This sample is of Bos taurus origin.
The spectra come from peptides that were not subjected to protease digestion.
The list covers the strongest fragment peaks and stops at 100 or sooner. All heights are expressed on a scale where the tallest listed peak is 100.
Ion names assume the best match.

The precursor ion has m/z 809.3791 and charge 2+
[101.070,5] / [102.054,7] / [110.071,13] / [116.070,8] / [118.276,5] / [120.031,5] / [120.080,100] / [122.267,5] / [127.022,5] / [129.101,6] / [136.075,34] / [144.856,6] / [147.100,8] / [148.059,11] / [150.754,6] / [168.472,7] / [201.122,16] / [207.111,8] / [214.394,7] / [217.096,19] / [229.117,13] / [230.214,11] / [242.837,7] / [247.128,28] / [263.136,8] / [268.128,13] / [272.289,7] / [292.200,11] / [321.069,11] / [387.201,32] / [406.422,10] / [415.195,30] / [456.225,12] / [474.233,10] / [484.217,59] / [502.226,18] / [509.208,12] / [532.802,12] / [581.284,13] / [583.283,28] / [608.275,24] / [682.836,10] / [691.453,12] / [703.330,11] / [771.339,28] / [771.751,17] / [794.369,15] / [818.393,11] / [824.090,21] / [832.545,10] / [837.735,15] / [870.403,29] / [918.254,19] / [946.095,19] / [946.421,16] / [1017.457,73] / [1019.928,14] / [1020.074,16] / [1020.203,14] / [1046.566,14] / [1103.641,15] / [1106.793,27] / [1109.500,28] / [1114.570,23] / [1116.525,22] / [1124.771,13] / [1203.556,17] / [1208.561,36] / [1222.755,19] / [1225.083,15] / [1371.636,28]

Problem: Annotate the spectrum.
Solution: imm F (120.080) | y9 (1017.457) | b5-H2O (484.217) | b12 (1208.561) | imm Y (136.075) | a4 (387.201) | b4 (415.195) | b11 (1109.500) | y2 (247.128) | b6-H2O (583.283) | y10 (1116.525) | b5 (502.226) | y11 (1203.556) | y8 (946.421) | imm H (110.071) | y2-H2O (229.117) | b3 (268.128) | y6 (703.330) | y1 (148.059) | a5 (474.233) | int VY (263.136) | imm E (102.054) | imm Q (101.070)

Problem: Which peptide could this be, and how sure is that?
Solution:
1. (pyro)-QGVFSVAENGHVYVE	secure

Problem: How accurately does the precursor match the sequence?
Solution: The deviation from the calculated m/z of 809.3808 is -2.1 ppm.